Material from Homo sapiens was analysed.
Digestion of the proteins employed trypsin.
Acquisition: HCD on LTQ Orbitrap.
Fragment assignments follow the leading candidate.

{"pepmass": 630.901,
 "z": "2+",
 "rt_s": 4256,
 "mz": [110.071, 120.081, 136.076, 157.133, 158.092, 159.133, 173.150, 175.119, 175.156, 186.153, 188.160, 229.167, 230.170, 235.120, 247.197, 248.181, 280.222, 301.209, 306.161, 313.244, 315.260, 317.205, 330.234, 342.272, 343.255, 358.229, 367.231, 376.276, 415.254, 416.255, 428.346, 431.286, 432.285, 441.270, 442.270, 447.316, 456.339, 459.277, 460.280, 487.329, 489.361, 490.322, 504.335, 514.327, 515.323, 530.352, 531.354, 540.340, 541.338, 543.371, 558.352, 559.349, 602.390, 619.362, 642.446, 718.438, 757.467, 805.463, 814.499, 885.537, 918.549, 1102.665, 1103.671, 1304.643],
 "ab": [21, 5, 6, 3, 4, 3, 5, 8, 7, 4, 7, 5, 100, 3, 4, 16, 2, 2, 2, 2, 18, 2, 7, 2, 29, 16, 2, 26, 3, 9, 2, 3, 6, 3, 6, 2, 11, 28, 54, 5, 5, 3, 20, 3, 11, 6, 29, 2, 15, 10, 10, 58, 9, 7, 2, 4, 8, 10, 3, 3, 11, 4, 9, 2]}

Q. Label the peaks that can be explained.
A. 230.170 (whole tag), 343.255 (b1), 376.276 (y1), 504.335 (y3), 315.260 (a1), 918.549 (y7), 456.339 (b2), 543.371 (b3), 805.463 (y6), 757.467 (b5), 619.362 (y4), 718.438 (y5), 447.316 (y2), 428.346 (a2), 642.446 (b4)

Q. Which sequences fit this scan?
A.
1. [TMT6plex]-IISVDGAK[TMT6plex]: 99%